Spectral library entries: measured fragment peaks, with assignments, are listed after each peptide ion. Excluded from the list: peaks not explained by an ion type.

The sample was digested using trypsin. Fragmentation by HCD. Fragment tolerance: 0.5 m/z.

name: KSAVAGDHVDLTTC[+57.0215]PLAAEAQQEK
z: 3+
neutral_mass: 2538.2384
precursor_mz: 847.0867
mz: [147.1, 216.1, 386.3, 404.1, 490.7, 514.2, 547.2, 603.3, 611.3, 612.2, 629.3, 732.4, 766.4, 777.3, 803.5, 874.4, 980.4, 1084.6, 1093.5, 1455.6]
abundance: [19, 25, 20, 17, 61, 23, 32, 43, 61, 27, 21, 35, 25, 25, 54, 100, 24, 100, 26, 19]
assignment: ["y(1)", "b(2)", "b(4)", "y(3)", "b(10)++", "b(6) or y(4)-H2O", "b(11)++", "y(5)", "b(7)-H2O", "b(7)-H2O isotope", "b(7)", "y(6)", "b(8)", "b(15)++", "y(7)", "y(8)", "b(10)", "y(10)", "b(11)", "b(14)"]
Match probability: 99%

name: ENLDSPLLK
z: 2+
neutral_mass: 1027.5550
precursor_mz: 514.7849
mz: [129.1, 147.1, 244.1, 260.2, 357.2, 472.3, 473.3, 557.3, 656.3, 769.4]
abundance: [100, 49, 23, 73, 8, 61, 10, 15, 17, 14]
assignment: ["y(1)-H2O", "y(1)", "b(2)", "y(2)", "b(3)", "b(4)", "b(4) isotope", "y(5)", "b(6)", "b(7)"]
Match probability: 98%